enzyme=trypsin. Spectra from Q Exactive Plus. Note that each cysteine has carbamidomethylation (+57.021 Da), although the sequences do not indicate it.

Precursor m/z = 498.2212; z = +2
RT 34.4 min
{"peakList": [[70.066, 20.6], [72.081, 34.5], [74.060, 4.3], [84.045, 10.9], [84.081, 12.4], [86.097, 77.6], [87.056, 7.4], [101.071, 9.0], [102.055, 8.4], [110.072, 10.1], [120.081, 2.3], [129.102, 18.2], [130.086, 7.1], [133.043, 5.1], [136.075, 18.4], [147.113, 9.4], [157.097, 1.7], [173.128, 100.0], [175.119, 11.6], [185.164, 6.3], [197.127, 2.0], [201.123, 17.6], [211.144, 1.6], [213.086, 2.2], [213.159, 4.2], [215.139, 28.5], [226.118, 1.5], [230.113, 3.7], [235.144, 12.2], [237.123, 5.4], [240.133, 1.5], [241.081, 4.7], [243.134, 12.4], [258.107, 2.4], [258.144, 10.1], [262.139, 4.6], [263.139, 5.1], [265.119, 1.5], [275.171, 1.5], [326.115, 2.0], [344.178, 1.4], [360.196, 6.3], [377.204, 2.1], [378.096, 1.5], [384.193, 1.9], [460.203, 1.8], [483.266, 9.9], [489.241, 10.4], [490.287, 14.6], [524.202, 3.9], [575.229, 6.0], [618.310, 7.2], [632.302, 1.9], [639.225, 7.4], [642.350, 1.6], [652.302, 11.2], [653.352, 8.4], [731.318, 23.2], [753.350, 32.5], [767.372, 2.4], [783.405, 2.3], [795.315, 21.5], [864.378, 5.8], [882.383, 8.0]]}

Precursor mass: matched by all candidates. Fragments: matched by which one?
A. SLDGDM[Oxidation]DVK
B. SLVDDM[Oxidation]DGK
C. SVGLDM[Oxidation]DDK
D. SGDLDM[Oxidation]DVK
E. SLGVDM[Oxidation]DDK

Option E. Count of matched b and y ions: 3 for A, 3 for B, 4 for C, 1 for D and 7 for E.

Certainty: near certain, 99%
Marked peaks: {"147.113": "y1+", "262.139": "y2+", "524.202": "y4+", "639.225": "y5+", "795.315": "y7+", "201.123": "b2+", "258.144": "b3+", "129.102": "y1-H2O+", "130.086": "y1-NH3+", "460.203": "y4-CH4SO+", "575.229": "y5-CH4SO+", "731.318": "y7-CH4SO+", "240.133": "b3-H2O+", "173.128": "a2+", "157.097": "internal GV", "378.096": "internal DM[Oxidation]D", "72.081": "Imm-V", "84.081": "Imm-K-NH3", "86.097": "Imm-L/I"}